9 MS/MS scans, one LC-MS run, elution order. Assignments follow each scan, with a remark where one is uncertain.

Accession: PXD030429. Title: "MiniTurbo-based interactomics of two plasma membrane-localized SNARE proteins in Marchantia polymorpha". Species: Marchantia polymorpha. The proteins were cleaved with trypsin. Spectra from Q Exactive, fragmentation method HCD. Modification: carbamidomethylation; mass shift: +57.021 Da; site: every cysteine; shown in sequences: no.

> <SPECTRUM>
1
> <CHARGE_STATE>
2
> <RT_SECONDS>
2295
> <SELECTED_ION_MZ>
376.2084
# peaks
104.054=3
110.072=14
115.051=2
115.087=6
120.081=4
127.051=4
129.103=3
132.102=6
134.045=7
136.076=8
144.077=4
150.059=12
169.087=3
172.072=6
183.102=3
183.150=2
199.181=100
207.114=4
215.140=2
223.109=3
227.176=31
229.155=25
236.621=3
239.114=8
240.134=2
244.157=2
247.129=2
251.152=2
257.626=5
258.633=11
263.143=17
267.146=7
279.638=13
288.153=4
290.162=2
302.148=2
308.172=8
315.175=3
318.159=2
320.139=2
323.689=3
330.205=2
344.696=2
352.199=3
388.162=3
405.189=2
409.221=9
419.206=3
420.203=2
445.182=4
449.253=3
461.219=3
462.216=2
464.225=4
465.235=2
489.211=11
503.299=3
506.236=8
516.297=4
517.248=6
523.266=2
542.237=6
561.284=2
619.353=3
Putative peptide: NGLHTPL
Confidence: 0.90
Fragment ions: 229.155 y2, 110.072 imm(H), 506.236 b5-NH3, 267.146 b3-H2O, 132.102 y1, 172.072 b2, 144.077 a2, 449.253 y4-H2O, 619.353 y6-H2O, 523.266 b5, 405.189 b4-NH3, 302.148 b6-NH3^2+, 330.205 y3

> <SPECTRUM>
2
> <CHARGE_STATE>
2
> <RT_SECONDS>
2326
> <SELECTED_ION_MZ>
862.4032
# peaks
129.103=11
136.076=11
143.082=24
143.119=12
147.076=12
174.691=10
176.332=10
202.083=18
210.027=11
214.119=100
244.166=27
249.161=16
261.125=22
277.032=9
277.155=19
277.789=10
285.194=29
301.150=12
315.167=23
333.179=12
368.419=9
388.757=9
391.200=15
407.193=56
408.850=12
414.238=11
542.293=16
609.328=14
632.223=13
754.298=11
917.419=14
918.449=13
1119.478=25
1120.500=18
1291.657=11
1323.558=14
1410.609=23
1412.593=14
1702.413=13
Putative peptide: AAAVSGFSDSSSNGPGSPK at M+1
Confidence: 0.90
Fragment ions: 214.119 b3, 407.193 y9-NH3^2+, 244.166 y2, 1119.478 y12, 143.082 b2, 1410.609 y15, 315.167 internal-AVSG, 202.083 internal-SN, 542.293 y6, 391.200 internal-VSGF, 917.419 y10, 1323.558 y14, 129.103 y1-H2O

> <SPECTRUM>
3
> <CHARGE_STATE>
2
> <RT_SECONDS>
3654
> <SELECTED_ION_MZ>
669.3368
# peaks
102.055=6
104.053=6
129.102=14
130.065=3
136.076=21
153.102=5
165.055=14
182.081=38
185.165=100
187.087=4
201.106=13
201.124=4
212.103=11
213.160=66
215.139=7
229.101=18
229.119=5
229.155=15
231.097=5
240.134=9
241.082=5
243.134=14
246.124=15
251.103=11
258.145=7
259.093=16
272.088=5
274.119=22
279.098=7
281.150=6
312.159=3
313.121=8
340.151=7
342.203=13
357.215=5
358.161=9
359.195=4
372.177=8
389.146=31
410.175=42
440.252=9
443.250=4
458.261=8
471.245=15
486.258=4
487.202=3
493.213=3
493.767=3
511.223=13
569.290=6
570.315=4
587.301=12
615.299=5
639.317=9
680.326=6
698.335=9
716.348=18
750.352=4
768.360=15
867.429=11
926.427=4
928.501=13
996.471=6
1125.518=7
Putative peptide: VLEEVEKTPMY
Confidence: 0.99
Fragment ions: 185.165 a2, 213.160 b2, 410.175 y3, 182.081 y1, 136.076 imm(Y), 229.101 internal-PM, 259.093 internal-EE, 768.360 y6, 471.245 b4, 243.134 internal-LE, 511.223 y4, 201.106 internal-PM-CO, 928.501 b8, 342.203 b3, 867.429 y7, 639.317 y5, 240.134 internal-EK-H2O, 358.161 internal-EEV, 313.121 y2, 372.177 internal-LEE, 458.261 internal-VEKT, 215.139 internal-LE-CO, 340.151 internal-EEV-H2O, 1125.518 y9, 258.145 internal-EK, 104.053 imm(M), 102.055 imm(E), 996.471 y8, 241.082 internal-EE-H2O, 229.119 internal-EV, 357.215 internal-VEK, 231.097 internal-EE-CO, 570.315 b5, 486.258 internal-EVEK, 201.124 internal-EV-CO, 750.352 y6-H2O, 443.250 a4, 359.195 internal-EKT, 487.202 internal-EEVE, 493.213 y4-H2O

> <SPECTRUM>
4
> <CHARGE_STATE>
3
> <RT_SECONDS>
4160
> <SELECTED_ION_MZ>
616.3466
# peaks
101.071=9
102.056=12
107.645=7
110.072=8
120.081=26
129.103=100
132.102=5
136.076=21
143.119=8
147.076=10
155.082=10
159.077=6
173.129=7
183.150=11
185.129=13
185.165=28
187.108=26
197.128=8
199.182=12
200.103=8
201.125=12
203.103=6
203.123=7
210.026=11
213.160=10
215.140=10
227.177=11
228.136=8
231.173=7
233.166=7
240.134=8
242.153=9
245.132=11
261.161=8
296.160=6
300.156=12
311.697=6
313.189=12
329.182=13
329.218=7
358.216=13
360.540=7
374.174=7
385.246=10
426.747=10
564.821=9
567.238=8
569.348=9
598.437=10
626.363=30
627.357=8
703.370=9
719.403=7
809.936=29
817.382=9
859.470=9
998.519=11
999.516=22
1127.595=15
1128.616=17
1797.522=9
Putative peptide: KVTINYPFEKGPLSPR at M+1
Confidence: 0.90
Fragment ions: 626.363 y6, 809.936 y14^2+, 120.081 imm(F), 136.076 imm(Y), 102.056 imm(E), 859.470 y15^2+, 569.348 y5, 228.136 y4-NH3^2+, 329.218 b3, 719.403 b6

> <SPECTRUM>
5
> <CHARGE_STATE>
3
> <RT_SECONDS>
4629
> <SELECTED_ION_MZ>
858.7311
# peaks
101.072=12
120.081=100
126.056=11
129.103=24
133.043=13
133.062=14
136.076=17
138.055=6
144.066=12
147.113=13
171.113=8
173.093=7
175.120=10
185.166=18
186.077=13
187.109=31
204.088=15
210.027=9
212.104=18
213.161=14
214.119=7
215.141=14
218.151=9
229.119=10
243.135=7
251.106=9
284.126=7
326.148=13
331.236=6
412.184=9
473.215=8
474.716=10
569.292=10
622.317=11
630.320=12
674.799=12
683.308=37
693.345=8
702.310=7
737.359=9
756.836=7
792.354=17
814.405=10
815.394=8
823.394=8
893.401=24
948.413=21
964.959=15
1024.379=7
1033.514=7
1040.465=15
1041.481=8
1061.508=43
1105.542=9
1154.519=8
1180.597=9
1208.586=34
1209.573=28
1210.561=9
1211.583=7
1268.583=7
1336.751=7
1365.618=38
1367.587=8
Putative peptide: SRTVADGTCLFPNNFTGCEDLAK at M+1
Confidence: 0.99
Fragment ions: 120.081 imm(F), 1061.508 b10, 1365.618 y12, 683.308 y12^2+, 1208.586 b11, 129.103 y1-H2O, 893.401 y8, 948.413 b9, 212.104 internal-PN, 792.354 y7, 1040.465 y9, 326.148 internal-PNN, 147.113 y1, 133.043 imm(C(cam)), 630.320 b6, 674.799 y12-NH3^2+, 474.716 b9^2+, 229.119 internal-DL, 218.151 y2, 473.215 internal-FPNN, 1154.519 y10, 171.113 internal-VA, 214.119 b4-NH3^2+, 1033.514 a10, 756.836 y13^2+, 1268.583 y11, 331.236 y3

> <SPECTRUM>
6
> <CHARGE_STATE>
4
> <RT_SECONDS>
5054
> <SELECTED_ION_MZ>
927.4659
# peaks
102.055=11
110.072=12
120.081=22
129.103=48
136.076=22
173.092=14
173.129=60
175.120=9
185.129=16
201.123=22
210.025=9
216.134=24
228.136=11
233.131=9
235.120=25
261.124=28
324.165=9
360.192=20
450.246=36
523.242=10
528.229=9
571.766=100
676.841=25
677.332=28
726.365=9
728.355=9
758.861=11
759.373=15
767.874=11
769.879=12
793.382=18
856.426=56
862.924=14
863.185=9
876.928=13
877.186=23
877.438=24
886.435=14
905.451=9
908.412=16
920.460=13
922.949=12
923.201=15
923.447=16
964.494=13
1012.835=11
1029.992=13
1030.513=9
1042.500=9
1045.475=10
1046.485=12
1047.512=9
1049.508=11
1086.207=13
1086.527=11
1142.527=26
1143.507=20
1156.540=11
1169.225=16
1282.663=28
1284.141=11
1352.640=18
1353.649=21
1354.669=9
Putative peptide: SLGPSEVLHEPTADTLMSKPYVPLPHDVEDFGAR at M+2
Confidence: 0.90
Fragment ions: 571.766 y10^2+, 173.129 a2, 856.426 y15^2+, 450.246 y4, 261.124 internal-PY, 1142.527 y10, 235.120 internal-PH, 676.841 y12^2+, 216.134 internal-SK, 877.438 y32^4+ iso2, 877.186 y32^4+ iso1, 201.123 b2, 136.076 imm(Y), 120.081 imm(F), 1353.649 y12 iso1, 360.192 internal-PYV, 1352.640 y12, 793.382 y7, 908.412 y8, 173.092 internal-TA, 876.928 y32^4+, 920.460 y16^2+, 1046.485 y9 iso1, 110.072 imm(H), 767.874 b15^2+, 102.055 imm(E), 758.861 b15-H2O^2+, 1049.508 b10, 1045.475 y9, 523.242 y9^2+, 233.131 internal-PY-CO, 175.120 y1, 1047.512 b29^3+, 726.365 y13^2+

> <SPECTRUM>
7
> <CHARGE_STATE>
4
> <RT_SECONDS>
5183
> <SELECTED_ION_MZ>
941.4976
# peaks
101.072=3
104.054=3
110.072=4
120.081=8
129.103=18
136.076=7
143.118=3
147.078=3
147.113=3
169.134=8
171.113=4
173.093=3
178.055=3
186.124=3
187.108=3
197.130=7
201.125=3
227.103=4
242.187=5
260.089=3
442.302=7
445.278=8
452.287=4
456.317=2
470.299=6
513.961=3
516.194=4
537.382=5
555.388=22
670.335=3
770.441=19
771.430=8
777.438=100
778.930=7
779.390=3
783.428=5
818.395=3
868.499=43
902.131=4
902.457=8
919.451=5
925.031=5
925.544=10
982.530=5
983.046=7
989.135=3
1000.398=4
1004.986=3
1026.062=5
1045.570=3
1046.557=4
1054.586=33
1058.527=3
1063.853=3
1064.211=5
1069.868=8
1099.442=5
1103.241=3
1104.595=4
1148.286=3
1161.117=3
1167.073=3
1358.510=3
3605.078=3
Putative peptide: LKLTVPESSDGPSEN[Deamidated]VGSDLPVPVVRPNLGFDQGLK at M+1
Confidence: 0.60
Other candidates: LKLTVPESSDGPSENVGSDLPVPVVRPNLGFDQGLK at M+2, probability 0.30
Either deamidation, or the instrument picked a heavier isotope.
Fragment ions, assuming the first: 1054.586 y20^2+, 555.388 b5, 770.441 y14^2+, 129.103 y1-H2O, 120.081 imm(F), 445.278 y4, 169.134 b3-H2O^2+, 1069.868 y31^3+, 442.302 internal-KLTV, 537.382 b5-H2O, 1026.062 y19^2+, 925.031 y17^2+, 242.187 b2, 516.194 internal-PESSD, 147.113 y1, 1004.986 b20-H2O^2+, 1045.570 y20-H2O^2+, 101.072 imm(Q), 260.089 internal-SDG, 513.961 y14^3+, 456.317 b4

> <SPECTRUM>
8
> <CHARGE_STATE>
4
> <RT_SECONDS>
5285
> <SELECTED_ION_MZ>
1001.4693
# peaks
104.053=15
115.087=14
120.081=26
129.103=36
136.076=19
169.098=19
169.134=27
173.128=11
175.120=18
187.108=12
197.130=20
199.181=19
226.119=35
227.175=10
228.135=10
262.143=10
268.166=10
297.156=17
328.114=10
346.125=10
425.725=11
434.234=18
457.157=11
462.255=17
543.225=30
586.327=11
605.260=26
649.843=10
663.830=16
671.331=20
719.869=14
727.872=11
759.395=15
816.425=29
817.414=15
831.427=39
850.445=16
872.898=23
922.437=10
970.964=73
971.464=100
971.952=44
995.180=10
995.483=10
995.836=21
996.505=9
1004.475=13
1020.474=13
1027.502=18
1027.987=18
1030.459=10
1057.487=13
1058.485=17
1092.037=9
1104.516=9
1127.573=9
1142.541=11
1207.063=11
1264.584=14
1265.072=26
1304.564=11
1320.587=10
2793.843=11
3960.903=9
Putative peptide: ILKEESMPQAMDVDETELPVFGGEEEDDLYKSLDK at M+3
Confidence: 0.85
Other candidates: ILKEESMPQ[Deamidated]AMDVDETELPVFGGEEEDDLYKSLDK at M+2, probability 0.05
Either deamidation, or the instrument picked a heavier isotope.
Fragment ions, assuming the first: 971.464 y17^2+ iso1, 970.964 y17^2+, 831.427 b7, 129.103 y1-H2O, 543.225 internal-PQAMD, 169.134 b3-H2O^2+, 120.081 imm(F), 872.898 y15^2+, 199.181 a2, 136.076 imm(Y), 1027.502 y18^2+, 462.255 y4, 297.156 internal-PQA, 104.053 imm(M), 1264.584 y22^2+, 1142.541 y20^2+, 1207.063 y21^2+, 922.437 y16^2+, 328.114 internal-EES-H2O, 227.175 b2, 262.143 y2, 346.125 internal-EES, 1092.037 y19^2+, 1127.573 b10

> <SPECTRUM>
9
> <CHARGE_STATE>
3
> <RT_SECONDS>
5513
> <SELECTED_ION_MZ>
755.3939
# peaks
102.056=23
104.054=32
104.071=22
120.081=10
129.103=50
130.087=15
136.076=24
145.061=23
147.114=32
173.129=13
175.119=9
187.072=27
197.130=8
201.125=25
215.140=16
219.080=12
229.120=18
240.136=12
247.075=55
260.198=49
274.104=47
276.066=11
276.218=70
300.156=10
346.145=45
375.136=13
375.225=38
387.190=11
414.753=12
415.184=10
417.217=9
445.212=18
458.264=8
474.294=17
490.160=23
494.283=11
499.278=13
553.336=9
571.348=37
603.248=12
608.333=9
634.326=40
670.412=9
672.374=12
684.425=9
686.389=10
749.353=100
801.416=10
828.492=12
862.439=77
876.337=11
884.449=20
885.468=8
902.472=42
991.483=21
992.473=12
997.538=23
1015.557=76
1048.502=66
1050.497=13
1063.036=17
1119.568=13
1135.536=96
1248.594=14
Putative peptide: MDVVKVETLLSGEIDCVDLK at M+1
Confidence: 0.99
Fragment ions: 749.353 y6, 1135.536 y10, 862.439 y7, 1015.557 b9, 1048.502 y9, 247.075 b2, 129.103 y1-H2O, 260.198 y2, 274.104 internal-SGE, 346.145 b3, 902.472 b8, 634.326 y5, 375.225 y3, 104.054 imm(M), 147.114 y1, 187.072 internal-GE, 201.125 internal-LS, 102.056 imm(E), 997.538 b9-H2O, 490.160 internal-DCVD, 145.061 internal-SG, 991.483 y8, 884.449 b8-H2O, 445.212 b4, 229.120 internal-VE, 474.294 y4, 215.140 internal-TL, 130.087 y1-NH3, 375.136 internal-DCV, 499.278 b9-H2O^2+, 173.129 internal-LS-CO, 672.374 b6, 219.080 a2, 387.190 internal-LSGE, 276.066 internal-DC, 801.416 b7, 300.156 internal-GEI, 415.184 internal-GEID, 417.217 a4, 608.333 b11^2+, 197.130 internal-TL-H2O, 458.264 internal-KVET